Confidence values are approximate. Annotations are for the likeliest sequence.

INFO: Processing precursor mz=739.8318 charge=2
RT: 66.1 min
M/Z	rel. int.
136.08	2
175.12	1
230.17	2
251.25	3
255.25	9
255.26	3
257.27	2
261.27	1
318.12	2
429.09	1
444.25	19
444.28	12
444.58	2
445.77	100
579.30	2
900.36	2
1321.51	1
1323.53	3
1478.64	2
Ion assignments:
mz,ion
175.12,y1
900.36,y8
579.30,b3
318.12,y2-NH3
136.08,immonium Y
230.17,cleaved tag
Proposed peptide: (tmt)-SFDSSGNGYC(cam)R (weak)
Precursor neutral mass: 1477.649 Da

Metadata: The sample was sourced from Cyprinodon variegatus. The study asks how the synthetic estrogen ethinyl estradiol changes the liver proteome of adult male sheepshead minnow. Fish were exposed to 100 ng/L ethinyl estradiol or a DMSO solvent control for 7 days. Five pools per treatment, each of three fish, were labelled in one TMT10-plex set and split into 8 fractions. Recorded for this sample: run type: fraction series; material: liver; sex: male; TMT mix: 5 ethinyl estradiol 100 ng/L pools and 5 solvent control (DMSO) pools; time: 7 days exposure. Cleavage enzyme: trypsin. Tandem mass spectra were obtained on LTQ Orbitrap Elite.